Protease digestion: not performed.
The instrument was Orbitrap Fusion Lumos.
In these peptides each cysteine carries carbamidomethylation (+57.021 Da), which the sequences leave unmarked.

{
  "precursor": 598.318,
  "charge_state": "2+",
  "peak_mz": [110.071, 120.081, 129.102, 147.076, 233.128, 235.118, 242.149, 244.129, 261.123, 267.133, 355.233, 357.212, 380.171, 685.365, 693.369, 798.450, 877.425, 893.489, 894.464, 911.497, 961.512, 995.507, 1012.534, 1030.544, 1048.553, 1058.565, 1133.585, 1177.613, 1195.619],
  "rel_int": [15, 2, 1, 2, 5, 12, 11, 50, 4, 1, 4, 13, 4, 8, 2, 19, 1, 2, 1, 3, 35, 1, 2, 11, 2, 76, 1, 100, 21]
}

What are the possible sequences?
HPYIYRVTF
Match probability: 0.99

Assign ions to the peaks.
267.133: y2; 685.365: y5; 798.450: y6; 961.512: y7; 1058.565: y8; 235.118: b2; 1030.544: b8; 380.171: b3-H2O; 1012.534: b8-H2O; 1195.619: parent; 233.128: int PY-CO; 261.123: int PY; 693.369: int PYIYR; 110.071: imm(H); 120.081: imm(F)

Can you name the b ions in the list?
b2 and b8.